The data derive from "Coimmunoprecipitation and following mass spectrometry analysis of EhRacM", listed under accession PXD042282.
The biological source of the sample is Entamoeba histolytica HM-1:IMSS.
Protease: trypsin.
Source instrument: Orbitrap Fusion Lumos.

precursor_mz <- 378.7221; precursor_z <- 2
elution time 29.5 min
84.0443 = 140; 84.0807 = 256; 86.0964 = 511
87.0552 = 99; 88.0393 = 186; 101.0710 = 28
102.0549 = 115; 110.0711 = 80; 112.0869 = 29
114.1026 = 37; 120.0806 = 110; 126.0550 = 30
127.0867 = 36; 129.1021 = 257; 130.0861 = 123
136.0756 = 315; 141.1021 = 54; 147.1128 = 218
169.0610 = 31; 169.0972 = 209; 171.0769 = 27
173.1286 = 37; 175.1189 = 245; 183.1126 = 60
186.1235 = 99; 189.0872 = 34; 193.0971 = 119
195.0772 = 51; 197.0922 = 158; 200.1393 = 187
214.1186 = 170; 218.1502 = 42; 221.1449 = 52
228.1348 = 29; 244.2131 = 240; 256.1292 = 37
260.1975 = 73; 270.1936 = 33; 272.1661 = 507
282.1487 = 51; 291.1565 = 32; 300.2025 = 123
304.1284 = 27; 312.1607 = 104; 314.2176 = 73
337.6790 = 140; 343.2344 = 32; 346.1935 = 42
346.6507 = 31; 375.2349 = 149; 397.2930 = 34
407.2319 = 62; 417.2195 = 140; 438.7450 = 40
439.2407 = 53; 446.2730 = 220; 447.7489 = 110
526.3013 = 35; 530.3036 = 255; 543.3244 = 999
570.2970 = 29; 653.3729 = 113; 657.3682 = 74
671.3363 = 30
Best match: VNPASIR
Confidence: very high
Modifications: none; Chemical formula: C32H57N11O10; Calculated monoisotopic mass: 755.4290 Da; Error: +0.9 ppm; Matched intensity: 42%; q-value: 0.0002; Protein's organism: Entamoeba histolytica; Measured neutral mass: 755.430 Da
Fragment annotation: 86.0964: imm. L/I | 87.0552: imm. N | 112.0869: imm. R-NH3 | 175.1189: y1 | 186.1235: a2 | 197.0922: b2-NH3 | 214.1186: b2 | 256.1292: PAS internal | 270.1936: y2-H2O | 272.1661: y5^2 | 375.2349: y3 | 446.2730: y4 | 526.3013: y5-NH3 | 543.3244: y5 | 657.3682: y6